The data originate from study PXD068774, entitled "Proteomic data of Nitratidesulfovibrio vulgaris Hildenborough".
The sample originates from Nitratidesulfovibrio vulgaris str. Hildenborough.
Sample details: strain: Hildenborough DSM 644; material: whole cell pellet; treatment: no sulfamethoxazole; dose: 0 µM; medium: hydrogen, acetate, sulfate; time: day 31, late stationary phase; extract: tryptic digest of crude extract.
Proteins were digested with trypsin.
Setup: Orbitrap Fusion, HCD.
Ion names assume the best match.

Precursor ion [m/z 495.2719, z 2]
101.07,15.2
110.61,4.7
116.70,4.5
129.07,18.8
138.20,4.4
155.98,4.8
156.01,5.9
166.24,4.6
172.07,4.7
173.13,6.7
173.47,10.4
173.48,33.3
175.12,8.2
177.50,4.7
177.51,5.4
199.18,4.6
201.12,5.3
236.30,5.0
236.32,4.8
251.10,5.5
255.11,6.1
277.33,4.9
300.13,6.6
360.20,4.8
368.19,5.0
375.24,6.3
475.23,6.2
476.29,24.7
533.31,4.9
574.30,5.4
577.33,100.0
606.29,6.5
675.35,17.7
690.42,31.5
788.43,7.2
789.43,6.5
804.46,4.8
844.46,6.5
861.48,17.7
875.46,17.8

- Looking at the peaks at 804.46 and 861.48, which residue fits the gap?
  The gap amounts to 57.02; the matching residue is glycine (G) at residue mass 57.02.

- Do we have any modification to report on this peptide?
  No modification to report.

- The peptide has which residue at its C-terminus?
  Residue: arginine (R).

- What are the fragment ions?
  175.12 (y1), 375.24 (y3), 476.29 (y4), 577.33 (y5), 690.42 (y6), 804.46 (y7), 861.48 (y8), 129.07 (b2), 300.13 (b4), 844.46 (y8-NH3), 101.07 (a2), 172.07 (GN internal)

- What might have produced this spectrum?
  GAGNITTLSR
Confidence: confident, 99%
Probably co-isolated: ISLTVDNAR/2 at m/z 494.77, with 201.12 (b2), 360.20 (y3), 475.23 (y4), 574.30 (y5), 675.35 (y6), 788.43 (y7), 875.46 (y8)